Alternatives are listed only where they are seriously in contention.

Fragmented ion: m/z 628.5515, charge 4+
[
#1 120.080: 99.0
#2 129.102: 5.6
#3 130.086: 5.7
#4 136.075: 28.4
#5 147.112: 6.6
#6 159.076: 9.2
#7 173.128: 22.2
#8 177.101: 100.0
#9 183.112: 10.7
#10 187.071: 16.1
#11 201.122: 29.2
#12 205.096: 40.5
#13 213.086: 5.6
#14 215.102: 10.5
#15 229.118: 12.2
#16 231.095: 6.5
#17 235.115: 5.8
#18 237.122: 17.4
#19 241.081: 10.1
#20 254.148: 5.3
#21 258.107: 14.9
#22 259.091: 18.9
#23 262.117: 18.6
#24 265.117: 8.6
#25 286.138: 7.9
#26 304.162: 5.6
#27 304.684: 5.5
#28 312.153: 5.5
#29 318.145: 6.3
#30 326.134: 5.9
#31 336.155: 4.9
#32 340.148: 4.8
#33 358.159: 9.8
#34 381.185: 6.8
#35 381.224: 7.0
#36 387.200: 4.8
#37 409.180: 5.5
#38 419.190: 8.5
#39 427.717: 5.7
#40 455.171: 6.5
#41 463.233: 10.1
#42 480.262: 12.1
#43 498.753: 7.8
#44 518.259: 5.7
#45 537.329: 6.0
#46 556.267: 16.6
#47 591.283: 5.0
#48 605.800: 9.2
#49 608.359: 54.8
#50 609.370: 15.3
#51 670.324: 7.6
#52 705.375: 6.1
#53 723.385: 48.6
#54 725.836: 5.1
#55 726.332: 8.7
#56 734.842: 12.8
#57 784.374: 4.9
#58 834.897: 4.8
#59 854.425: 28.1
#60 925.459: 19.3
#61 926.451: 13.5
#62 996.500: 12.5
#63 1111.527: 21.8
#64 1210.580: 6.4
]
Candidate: GFGFVTYATVEEVDAAMN[Deamidated]ARPHK - 0.99
Mods: deamidation on N18; Chemical formula: C112H167N29O35S; Matched intensity: 87%; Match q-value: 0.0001; Protein: Heterogeneous nuclear ribonucleoprotein A1 (Hnrnpa1, P49312); Position in protein: 56-78; Species: Mus musculus; Order not fixed by the main ion series: G1-F2, F4-A8, A19-R20, P21-H22
Annotated peaks:
[
#1 120.080: 99.0 F immonium
#2 129.102: 5.6 y1-H2O
#3 130.086: 5.7 y1-NH3
#4 136.075: 28.4 Y immonium
#5 147.112: 6.6 y1
#6 159.076: 9.2 internal DA-CO
#7 173.128: 22.2 internal VT-CO
#8 177.101: 100.0 a2
#9 183.112: 10.7 internal VT-H2O
#10 187.071: 16.1 internal DA
#11 201.122: 29.2 internal VT
#12 205.096: 40.5 b2
#13 213.086: 5.6 ?
#14 215.102: 10.5 internal VD
#15 229.118: 12.2 internal VE
#16 231.095: 6.5 internal EE-CO
#17 235.115: 5.8 ?
#18 237.122: 17.4 internal TY-CO
#19 241.081: 10.1 internal EE-H2O
#20 254.148: 5.3 ?
#21 258.107: 14.9 internal DAA
#22 259.091: 18.9 internal EE
#23 262.117: 18.6 b3
#24 265.117: 8.6 internal TY
#25 286.138: 7.9 internal VDA
#26 304.162: 5.6 internal GFV
#27 304.684: 5.5 y5++
#28 312.153: 5.5 ?
#29 318.145: 6.3 internal TYA-H2O
#30 326.134: 5.9 ?
#31 336.155: 4.9 internal TYA
#32 340.148: 4.8 internal VEE-H2O
#33 358.159: 9.8 internal VEE
#34 381.185: 6.8 ?
#35 381.224: 7.0 y3
#36 387.200: 4.8 ?
#37 409.180: 5.5 ?
#38 419.190: 8.5 ?
#39 427.717: 5.7 y7++
#40 455.171: 6.5 ?
#41 463.233: 10.1 y8++
#42 480.262: 12.1 ?
#43 498.753: 7.8 y9++
#44 518.259: 5.7 ?
#45 537.329: 6.0 ?
#46 556.267: 16.6 y10++
#47 591.283: 5.0 b6-H2O
#48 605.800: 9.2 y11++
#49 608.359: 54.8 y5
#50 609.370: 15.3 ?
#51 670.324: 7.6 y12++
#52 705.375: 6.1 ?
#53 723.385: 48.6 y6
#54 725.836: 5.1 y13-H2O++
#55 726.332: 8.7 y13-NH3++
#56 734.842: 12.8 y13++
#57 784.374: 4.9 y14++
#58 834.897: 4.8 y15++
#59 854.425: 28.1 y7
#60 925.459: 19.3 y8
#61 926.451: 13.5 ?
#62 996.500: 12.5 y9
#63 1111.527: 21.8 y10
#64 1210.580: 6.4 ?
]

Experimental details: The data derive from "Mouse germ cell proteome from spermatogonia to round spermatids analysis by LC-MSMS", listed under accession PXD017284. The sample analysed here came from Mus musculus. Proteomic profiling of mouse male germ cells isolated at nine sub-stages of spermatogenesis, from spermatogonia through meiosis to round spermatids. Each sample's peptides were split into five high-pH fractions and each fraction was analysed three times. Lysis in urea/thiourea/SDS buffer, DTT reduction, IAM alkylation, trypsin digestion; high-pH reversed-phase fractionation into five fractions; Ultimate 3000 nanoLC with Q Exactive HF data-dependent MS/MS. The peptides result from digestion with trypsin. Instrument = Q Exactive HF; fragmentation = HCD.